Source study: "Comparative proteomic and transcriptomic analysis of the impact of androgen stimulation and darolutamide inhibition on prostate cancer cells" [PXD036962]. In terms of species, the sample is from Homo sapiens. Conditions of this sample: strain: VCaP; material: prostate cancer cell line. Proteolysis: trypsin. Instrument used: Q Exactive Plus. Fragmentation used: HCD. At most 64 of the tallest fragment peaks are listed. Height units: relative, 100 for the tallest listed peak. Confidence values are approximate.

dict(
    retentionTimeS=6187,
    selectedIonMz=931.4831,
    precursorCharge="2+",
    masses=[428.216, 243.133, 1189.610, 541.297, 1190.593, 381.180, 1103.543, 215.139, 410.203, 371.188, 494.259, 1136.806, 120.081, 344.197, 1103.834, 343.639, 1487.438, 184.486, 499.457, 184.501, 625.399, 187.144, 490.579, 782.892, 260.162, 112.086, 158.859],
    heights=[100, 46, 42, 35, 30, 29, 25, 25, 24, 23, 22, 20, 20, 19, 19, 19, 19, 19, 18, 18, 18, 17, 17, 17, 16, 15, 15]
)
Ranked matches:
#1 (+27.99)-TLQGLEIELQSQLSM(+15.99)K 0.35
Peak labels:
215.139: a2
243.133: b2
371.188: b3
381.180: y3
410.203: b4-H2O
428.216: b4
494.259: y4
541.297: b5